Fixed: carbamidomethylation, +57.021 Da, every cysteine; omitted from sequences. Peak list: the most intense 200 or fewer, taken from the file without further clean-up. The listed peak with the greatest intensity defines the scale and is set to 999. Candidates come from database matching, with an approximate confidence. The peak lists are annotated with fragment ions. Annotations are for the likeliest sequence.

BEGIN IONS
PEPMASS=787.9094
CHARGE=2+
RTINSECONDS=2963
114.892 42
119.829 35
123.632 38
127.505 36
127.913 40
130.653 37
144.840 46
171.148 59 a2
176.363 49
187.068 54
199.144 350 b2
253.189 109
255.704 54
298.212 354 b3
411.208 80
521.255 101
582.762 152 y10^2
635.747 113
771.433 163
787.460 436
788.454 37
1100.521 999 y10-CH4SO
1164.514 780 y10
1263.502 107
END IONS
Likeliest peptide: VVVIPTDEESM[+15.9949]IAR (about even, 60%)
Neutral mass: 1573.804 Da

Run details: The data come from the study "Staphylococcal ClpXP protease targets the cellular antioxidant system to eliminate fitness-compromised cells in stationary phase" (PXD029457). The sample originates from Staphylococcus aureus. Proteins were digested with trypsin. Mass spectrometer used: Orbitrap Fusion Lumos.